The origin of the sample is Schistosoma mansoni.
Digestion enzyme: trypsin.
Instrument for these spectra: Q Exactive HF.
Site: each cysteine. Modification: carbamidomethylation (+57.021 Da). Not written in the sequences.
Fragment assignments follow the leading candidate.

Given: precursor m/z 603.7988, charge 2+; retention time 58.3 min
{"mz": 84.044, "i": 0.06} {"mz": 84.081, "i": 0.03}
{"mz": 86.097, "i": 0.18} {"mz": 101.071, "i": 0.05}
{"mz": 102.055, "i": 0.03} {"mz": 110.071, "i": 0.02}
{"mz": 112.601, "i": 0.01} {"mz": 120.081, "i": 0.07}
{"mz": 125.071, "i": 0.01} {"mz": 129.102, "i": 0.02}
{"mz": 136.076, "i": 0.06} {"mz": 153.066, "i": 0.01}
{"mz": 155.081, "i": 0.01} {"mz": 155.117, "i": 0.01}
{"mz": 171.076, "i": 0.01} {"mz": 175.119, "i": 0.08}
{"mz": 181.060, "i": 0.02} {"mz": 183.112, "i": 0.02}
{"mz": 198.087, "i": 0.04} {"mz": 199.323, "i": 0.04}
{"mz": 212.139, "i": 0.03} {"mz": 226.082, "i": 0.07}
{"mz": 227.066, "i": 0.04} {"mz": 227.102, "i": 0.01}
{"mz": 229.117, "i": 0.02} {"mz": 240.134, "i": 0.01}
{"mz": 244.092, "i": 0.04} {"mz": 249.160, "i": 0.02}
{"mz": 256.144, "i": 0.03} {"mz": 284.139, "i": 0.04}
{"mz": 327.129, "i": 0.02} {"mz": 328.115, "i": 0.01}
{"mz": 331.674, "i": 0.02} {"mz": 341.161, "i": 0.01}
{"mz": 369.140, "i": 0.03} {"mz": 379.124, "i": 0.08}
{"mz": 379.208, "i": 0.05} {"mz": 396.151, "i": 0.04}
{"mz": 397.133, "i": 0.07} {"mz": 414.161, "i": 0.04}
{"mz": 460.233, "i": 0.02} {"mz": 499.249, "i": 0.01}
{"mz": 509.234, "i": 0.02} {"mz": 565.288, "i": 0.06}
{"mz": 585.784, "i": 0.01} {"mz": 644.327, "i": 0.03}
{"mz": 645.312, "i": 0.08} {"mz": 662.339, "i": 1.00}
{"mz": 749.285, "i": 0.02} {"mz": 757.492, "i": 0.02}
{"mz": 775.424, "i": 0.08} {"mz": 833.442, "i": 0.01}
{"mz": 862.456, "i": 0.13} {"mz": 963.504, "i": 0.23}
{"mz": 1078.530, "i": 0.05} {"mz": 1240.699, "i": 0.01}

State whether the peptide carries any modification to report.
None.

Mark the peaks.
662.339 y5, 963.504 y8, 86.097 imm(L/I), 862.456 y7, 645.312 y5-17, 775.424 y6, 175.119 y1, 120.081 imm(F), 226.082 b2-18, 84.044 imm(Q-17), 565.288 y4, 379.208 y3, 1078.530 y9, 101.071 a1, 244.092 b2, 227.066 b2-17, 414.161 b4-18, 284.139 int PW, 256.144 int PW-28, 327.129 b3-18, 331.674 y5^2+, 328.115 b3-17, 341.161 int PWG

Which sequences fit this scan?
QDTSIPWGFR
Est. probability: 0.99

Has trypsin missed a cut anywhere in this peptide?
The peptide contains none.

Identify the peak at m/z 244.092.
Peak m/z 244.092 -> b2: the first 2 residues (QD), charge 1+.